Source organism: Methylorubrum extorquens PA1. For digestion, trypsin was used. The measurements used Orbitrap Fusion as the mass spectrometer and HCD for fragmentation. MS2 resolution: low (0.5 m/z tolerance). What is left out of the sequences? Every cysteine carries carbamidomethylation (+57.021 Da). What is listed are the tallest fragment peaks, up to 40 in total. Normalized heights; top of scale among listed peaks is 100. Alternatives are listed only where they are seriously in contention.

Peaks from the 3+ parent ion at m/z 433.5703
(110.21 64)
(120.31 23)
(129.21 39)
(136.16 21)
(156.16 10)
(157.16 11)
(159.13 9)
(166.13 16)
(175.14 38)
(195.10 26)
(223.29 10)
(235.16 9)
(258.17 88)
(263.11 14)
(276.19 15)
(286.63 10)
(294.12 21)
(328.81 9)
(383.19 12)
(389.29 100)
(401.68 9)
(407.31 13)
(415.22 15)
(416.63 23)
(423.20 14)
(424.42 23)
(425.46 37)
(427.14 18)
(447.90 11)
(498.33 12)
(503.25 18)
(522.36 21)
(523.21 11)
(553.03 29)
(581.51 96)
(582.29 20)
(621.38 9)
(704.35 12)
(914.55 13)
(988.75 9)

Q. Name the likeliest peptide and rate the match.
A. HGVLDFDALRR [firm, 99%]

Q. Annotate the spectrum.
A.
y6(2+) 389.29
y10(2+) 581.51
y4(2+) 258.17
immonium H 110.21
y1 175.14
y9(2+) 553.03
b2 195.10
immonium F 120.31
b3 294.12
b5 522.36
y8(2+) 503.25
y2(2+) 166.13
b3-H2O 276.19
b4 407.31
y4-NH3 498.33
y1-H2O 157.16